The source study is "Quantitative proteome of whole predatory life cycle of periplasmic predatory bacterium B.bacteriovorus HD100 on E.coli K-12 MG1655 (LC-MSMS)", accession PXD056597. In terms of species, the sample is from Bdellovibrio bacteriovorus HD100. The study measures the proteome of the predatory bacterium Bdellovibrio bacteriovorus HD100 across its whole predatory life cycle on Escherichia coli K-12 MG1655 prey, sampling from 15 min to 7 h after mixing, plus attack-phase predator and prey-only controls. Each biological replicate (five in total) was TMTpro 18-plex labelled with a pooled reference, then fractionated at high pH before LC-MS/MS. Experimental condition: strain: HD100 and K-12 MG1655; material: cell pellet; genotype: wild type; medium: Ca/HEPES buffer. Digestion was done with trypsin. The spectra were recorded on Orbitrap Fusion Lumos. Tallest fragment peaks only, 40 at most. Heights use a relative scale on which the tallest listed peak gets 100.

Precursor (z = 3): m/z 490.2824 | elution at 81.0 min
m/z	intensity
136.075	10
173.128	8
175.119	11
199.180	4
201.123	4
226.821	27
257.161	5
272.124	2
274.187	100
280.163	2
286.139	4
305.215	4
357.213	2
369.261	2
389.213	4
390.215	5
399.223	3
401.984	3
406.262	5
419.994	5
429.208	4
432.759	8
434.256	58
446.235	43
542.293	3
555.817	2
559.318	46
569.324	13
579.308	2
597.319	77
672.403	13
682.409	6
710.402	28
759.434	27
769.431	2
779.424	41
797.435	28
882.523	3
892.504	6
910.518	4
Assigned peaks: 175.119 (y1 +R), 274.187 (y2 +V), 389.213 (y3 +D), 446.235 (y4 +G), 559.318 (y5 +I), 280.163 (y5^2), 672.403 (y6 +L), 759.434 (y7 +S), 434.256 (b1 +(+304.21)-E), 597.319 (b2 +Y), 710.402 (b3 +L), 797.435 (b4 +S), 910.518 (b5 +L), 257.161 (y2-NH3), 429.208 (y4-NH3), 542.293 (y5-NH3), 579.308 (b2-H2O), 779.424 (b4-H2O), 892.504 (b5-H2O), 406.262 (a1), 569.324 (a2), 682.409 (a3), 882.523 (a5), 173.128 (int. LS-CO), 201.123 (int. LS), 272.124 (int. GDV), 286.139 (int. IGD), 399.223 (int. LIGD), 136.075 (immonium Y), 305.215 (whole tag)
Top candidate: (+304.21)-EYLSLIGDVR (0.99)
Modifications: a TMTpro tag on the N-terminus
Elemental formula: C60[13C]7H110N14[15N]2O20
Calculated monoisotopic mass: 1467.8258 Da
Precursor error: -0.3 ppm
Share of listed intensity explained: 90%
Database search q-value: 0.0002
From protein: Restriction endonuclease type I HsdR N-terminal domain-containing protein (Bd2673, Q6MJU5)
Taxon: Bdellovibrio bacteriovorus